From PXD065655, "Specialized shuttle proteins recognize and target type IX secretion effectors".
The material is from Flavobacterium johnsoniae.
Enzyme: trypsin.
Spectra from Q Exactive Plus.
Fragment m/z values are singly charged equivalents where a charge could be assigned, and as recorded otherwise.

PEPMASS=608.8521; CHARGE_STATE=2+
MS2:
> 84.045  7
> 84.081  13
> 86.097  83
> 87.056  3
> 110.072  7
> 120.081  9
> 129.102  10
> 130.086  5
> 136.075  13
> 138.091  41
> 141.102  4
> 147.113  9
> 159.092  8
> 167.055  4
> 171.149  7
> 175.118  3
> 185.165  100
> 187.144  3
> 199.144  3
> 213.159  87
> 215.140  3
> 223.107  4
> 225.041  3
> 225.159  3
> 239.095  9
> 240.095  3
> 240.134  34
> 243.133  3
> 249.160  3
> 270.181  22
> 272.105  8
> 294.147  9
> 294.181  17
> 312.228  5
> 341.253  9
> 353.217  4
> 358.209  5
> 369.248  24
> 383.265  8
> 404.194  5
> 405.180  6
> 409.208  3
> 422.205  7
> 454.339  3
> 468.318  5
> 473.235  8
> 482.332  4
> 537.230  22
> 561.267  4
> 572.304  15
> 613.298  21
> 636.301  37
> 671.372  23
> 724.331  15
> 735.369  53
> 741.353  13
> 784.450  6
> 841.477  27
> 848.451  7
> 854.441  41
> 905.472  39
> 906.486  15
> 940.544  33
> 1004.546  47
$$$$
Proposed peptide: LVVGIVVDQM(ox)K (99%)
Modifications: oxidation on M10 | Chemical formula: C54H97N13O16S
Assignments: 84.045 Q-NH3 immonium, 84.081 K-NH3 immonium, 86.097 L/I immonium, 129.102 y1-H2O+, 130.086 y1-NH3+, 147.113 y1+, 171.149 VV-CO internal, 185.165 a2+, 199.144 VV internal, 213.159 b2+, 270.181 VGI internal, 294.147 y2+, 312.228 b3+, 341.253 a4+, 358.209 y3-CH4SO+, 369.248 b4+, 404.194 y3-H2O+, 405.180 y3-NH3+, 422.205 y3+, 454.339 a5+, 473.235 y4-CH4SO+, 482.332 b5+, 537.230 y4+, 572.304 y5-CH4SO+, 636.301 y5+, 671.372 y6-CH4SO+, 735.369 y6+, 784.450 y7-CH4SO+, 841.477 y8-CH4SO+, 848.451 y7+, 905.472 y8+, 940.544 y9-CH4SO+, 1004.546 y9+